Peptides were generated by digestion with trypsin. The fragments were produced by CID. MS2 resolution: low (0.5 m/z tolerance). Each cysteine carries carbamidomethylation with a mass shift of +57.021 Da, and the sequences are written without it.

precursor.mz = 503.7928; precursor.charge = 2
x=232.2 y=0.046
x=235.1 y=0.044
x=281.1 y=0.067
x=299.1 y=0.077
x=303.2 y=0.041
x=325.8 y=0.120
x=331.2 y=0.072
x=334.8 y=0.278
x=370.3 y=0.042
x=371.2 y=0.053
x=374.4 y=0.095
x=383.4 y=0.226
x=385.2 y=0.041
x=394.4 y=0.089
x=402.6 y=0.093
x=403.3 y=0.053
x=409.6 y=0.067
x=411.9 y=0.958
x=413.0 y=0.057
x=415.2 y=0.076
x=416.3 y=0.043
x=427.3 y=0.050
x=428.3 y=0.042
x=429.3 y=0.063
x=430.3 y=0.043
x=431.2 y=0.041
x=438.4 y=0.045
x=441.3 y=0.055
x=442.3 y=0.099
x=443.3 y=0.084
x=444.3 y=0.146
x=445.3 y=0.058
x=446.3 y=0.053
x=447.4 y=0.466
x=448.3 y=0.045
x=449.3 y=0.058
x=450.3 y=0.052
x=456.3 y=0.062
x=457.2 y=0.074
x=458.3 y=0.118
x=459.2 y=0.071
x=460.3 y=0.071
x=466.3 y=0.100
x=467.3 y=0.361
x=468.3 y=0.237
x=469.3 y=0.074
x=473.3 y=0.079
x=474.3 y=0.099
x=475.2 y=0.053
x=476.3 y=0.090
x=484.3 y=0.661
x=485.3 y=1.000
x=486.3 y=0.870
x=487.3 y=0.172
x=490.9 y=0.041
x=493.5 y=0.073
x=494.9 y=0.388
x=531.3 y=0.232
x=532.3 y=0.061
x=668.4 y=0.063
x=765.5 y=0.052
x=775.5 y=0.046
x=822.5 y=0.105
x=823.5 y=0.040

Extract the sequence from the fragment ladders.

Since the precursor at m/z 503.7928 has charge 2+, its neutral mass is 1005.571 Da.

y series, C-terminal residue first, counted from water plus a proton (19.018):
y2 232.2: +213.2 = maybe G + R, or N + V; order not shown
y3 331.2: +99.0 = V
y4 444.3: +113.1 = L/I
y5 531.3: +87.0 = S
y6 668.4: +137.1 = H
y7 765.5: +97.1 = P
y8 822.5: +57.0 = G
Subtract the last y ion from the whole peptide (MH+): 184.1 = maybe A + L/I, or P + S; order not shown

b series read N-terminus first; origin at a proton (1.007):
b ion 476.3: +475.3 = a stretch of undetermined residues
b ion 775.5: +299.2 = maybe L/I + W; order not shown
Step from the final b ion to the whole peptide (MH+ - H2O): 213.1 = maybe G + R, or N + V; order not shown

Result: (184.1 Da)GPHSLV(213.2 Da), incomplete where a mass is shown. L is written for L/I.

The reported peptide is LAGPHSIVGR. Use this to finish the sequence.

- LA: calculated 184.121, observed 184.1
- GR: calculated 213.123, observed 213.2
The peptide's calculated mass is 1005.572 Da.

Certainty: near certain
Interpreted peaks: 232.2 y2 | 325.8 y6-H2O++ | 331.2 y3 | 334.8 y6++ | 374.4 y7-H2O++ | 383.4 y7++ | 411.9 y8++ | 427.3 y4-NH3 | 444.3 y4 | 445.3 y4 13C | 447.4 y9++ | 458.3 b5-H2O | 476.3 b5 | 494.9 p-H2O++ | 531.3 y5 | 532.3 y5 13C | 668.4 y6 | 765.5 y7 | 775.5 b8 | 822.5 y8 | 823.5 y8 13C